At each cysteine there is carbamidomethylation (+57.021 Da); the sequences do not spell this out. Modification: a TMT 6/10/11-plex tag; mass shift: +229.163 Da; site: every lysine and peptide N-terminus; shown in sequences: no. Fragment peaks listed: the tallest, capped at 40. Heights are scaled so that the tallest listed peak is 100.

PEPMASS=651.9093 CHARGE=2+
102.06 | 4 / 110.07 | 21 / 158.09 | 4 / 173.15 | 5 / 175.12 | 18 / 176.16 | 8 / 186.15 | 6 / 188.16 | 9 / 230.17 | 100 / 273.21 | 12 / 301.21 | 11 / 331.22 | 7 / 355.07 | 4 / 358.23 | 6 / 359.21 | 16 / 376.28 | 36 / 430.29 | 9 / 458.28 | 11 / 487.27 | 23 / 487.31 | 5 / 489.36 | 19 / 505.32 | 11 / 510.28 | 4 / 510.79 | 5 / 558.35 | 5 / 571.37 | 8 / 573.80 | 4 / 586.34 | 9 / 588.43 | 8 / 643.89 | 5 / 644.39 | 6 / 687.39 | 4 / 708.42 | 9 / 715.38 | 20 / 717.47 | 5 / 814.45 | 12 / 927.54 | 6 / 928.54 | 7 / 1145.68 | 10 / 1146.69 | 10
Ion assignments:
y1 +K	376.28
y2 +L	489.36
y3 +V	588.43
y4 +E	717.47
b1 +A	301.21
b2 +G	358.23
b3 +E	487.27
b4 +V	586.34
b5 +E	715.38
b6 +V	814.45
b7 +L	927.54
a1	273.21
a4	558.35
a5	687.39
imm. E	102.06
tag ion	230.17
Top candidate: AGEVEVLK [0.99]
Modifications: only the fixed ones; Explained intensity: 58%; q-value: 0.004; Protein: tRNA endonuclease ANKZF1 (Ankzf1, Q80UU1); Protein's organism: Mus musculus; Order not fixed by the main ion series: none

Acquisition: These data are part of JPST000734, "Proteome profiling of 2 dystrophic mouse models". Sample source (organism): Mus musculus. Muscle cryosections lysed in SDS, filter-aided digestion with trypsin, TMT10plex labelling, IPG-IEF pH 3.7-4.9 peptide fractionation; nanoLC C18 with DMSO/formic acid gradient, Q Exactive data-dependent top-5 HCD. Sample details: strain: C57BL/6 background; material: tibialis anterior muscle; health: mixed: healthy and Duchenne muscular dystrophy models; time: 16 weeks of age; multiplexed genotypes: wild type, mdx, mdx52 (3 mice each); fraction: IEF fraction 51. The protease used was trypsin. For these measurements the instrument was Q Exactive and fragmentation was done by HCD.